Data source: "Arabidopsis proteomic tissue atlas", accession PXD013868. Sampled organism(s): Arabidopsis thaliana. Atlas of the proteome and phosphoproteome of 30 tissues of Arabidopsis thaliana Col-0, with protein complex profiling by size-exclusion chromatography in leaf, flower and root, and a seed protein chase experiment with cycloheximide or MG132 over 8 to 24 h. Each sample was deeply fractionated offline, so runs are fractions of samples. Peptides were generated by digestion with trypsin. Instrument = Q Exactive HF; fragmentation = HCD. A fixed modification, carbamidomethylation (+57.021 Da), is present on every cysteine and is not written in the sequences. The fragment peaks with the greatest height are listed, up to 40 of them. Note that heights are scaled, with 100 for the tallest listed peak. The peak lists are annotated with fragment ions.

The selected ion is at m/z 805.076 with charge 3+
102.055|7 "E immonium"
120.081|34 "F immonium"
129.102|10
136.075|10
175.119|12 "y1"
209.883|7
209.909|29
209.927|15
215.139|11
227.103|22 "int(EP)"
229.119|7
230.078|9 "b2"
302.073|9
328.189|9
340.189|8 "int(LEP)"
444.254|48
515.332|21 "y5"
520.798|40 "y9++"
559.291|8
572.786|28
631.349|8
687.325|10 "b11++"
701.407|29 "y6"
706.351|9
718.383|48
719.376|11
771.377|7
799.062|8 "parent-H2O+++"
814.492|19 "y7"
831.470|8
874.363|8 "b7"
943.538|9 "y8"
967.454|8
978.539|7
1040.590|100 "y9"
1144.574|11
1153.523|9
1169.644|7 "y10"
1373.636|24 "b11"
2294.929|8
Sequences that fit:
#1 DNPFREDKELEPEIWAVGLR - 90%
PTMs: none; Molecular formula: C108H165N29O34; Calculated mass: 2412.2074 Da; Bond coverage: 9 of 19; Observed mass: 2412.206 Da; Order not fixed by the main ion series: D1-N2, P3-D7, K8-L10, A16-L19